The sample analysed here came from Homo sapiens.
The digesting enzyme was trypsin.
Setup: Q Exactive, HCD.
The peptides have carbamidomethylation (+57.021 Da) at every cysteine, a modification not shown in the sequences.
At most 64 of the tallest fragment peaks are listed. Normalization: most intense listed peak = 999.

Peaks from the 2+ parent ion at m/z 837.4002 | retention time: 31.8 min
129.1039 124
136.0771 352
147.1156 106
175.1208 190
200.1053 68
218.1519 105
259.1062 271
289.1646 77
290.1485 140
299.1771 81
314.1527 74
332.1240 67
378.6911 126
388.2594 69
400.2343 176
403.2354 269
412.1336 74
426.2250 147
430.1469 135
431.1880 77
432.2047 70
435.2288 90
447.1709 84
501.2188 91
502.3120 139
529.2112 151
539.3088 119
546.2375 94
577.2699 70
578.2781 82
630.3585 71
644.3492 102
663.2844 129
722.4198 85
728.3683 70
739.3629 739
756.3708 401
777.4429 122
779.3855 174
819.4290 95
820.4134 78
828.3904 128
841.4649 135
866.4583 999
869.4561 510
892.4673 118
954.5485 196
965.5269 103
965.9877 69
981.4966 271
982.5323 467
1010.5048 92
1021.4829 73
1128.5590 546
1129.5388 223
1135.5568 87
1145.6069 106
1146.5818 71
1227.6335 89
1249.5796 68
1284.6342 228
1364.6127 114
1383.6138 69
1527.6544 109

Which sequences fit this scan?
- SGNMGVFDPTEIHNR - 0.99

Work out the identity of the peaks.
175.1208 = y(1); 289.1646 = y(2); 426.2250 = y(3); 539.3088 = y(4); 866.4583 = y(7); 981.4966 = y(8); 1128.5590 = y(9); 1227.6335 = y(10); 1284.6342 = y(11); 259.1062 = b(3); 447.1709 = b(5); 546.2375 = b(6); 756.3708 = y(13)-18^2+; 430.1469 = b(5)-17; 529.2112 = b(6)-17; 828.3904 = precursor-18^2+

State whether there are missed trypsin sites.
No site was missed.

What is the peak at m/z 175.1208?
The identity of the m/z 175.1208 peak is y(1): the last residue (R), charge 1+.

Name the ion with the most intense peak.
At m/z 866.4583: y(7), corresponding to the last 7 residues (PTEIHNR), charge 1+.